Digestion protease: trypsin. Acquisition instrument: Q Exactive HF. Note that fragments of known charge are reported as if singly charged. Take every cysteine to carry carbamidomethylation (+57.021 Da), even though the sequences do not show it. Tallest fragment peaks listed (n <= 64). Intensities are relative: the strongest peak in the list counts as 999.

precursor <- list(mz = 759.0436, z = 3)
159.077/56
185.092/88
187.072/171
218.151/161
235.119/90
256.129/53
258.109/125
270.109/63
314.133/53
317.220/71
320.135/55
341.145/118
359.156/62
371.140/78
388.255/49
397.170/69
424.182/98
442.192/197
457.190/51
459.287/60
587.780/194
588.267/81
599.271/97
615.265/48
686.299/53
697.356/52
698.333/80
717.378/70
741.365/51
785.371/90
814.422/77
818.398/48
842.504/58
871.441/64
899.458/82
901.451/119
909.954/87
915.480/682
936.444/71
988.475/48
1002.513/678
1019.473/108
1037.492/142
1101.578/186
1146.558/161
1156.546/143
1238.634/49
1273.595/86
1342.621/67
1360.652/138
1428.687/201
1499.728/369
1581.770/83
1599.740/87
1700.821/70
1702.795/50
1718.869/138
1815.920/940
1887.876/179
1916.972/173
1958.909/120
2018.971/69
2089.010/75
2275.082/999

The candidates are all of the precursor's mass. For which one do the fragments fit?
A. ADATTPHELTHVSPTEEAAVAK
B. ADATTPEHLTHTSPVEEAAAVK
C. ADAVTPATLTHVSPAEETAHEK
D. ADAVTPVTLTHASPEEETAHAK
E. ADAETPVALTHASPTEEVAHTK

Option A.

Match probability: 0.99
Assigned peaks: y2+ +AK (218.151); y3+ +V (317.220); y4+ +A (388.255); y5+ +A (459.287); y7+ +EE (717.378); y9+ +PT (915.480); y10+ +S (1002.513); y11+ +V (1101.578); y12+ +H (1238.634); y16+ (1718.869); y17+ +P (1815.920); y18+ +T (1916.972); b2+ +AD (187.072); b3+ +A (258.109); b4+ +T (359.156); b9+ (936.444); b10+ +T (1037.492); b11++ +H (587.780); b13+ +VS (1360.652); b18+ (1887.876); b19+ +A (1958.909); y17-H2O++ (899.458); b4-H2O+ (341.145); b5-H2O+ (442.192); b10-H2O+ (1019.473); b11-H2O+ (1156.546); a2+ (159.077); internal SP (185.092); internal PH (235.119); internal PTEEAA (599.271)